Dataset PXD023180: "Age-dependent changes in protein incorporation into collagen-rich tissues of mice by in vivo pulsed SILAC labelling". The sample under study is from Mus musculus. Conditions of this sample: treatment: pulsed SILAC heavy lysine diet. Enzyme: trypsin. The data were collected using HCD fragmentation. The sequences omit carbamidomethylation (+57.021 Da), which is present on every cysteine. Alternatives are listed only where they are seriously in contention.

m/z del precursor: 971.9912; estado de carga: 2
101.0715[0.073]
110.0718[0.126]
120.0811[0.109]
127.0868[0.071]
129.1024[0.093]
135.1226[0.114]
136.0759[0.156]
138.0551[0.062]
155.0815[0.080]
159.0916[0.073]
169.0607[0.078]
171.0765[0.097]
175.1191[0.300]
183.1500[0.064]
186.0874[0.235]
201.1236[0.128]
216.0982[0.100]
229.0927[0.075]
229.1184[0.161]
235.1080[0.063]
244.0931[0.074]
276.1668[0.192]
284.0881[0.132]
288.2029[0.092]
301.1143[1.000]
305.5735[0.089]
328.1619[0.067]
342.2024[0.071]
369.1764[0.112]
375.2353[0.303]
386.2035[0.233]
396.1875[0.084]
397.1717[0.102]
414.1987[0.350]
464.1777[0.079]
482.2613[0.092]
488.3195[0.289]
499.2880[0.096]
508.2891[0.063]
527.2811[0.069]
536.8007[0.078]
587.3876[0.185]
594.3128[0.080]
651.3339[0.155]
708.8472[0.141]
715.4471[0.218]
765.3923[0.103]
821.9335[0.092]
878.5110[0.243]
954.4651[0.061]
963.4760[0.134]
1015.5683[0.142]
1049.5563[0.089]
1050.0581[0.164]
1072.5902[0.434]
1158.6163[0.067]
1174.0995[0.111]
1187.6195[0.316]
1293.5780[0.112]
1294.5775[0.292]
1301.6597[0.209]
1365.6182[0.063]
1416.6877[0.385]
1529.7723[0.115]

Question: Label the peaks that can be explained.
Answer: y1+ 175.1191 | y2+ 276.1668 | y3+ 375.2353 | y4+ 488.3195 | y5+ 587.3876 | y6+ 715.4471 | y7+ 878.5110 | y8+ 1015.5683 | y8++ 508.2891 | y9+ 1072.5902 | y9++ 536.8007 | y10+ 1187.6195 | y10++ 594.3128 | y11+ 1301.6597 | y11++ 651.3339 | y12+ 1416.6877 | y12++ 708.8472 | y13+ 1529.7723 | y13++ 765.3923 | y14++ 821.9335 | b2+ 186.0874 | b3+ 301.1143 | b4+ 414.1987 | b5+ 527.2811 | y8-H2O++ 499.2880 | b2-NH3+ 169.0607 | b3-NH3+ 284.0881 | b4-H2O+ 396.1875 | b4-NH3+ 397.1717 | a4+ 386.2035 | precursor-NH3++ 963.4760 | int VT 201.1236 | int QD-CO 216.0982 | int DL 229.1184 | int QD 244.0931 | int DLI 342.2024 | Imm-Q 101.0715 | Imm-H 110.0718 | Imm-Y 136.0759

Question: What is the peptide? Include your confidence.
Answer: GQDLIDNN[Deamidated]GHYQVIVTR (prob. 0.90)

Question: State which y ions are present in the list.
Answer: y1, y2, y3, y4, y5, y6, y7, y8, y9, y10, y11, y12, y13 and y14.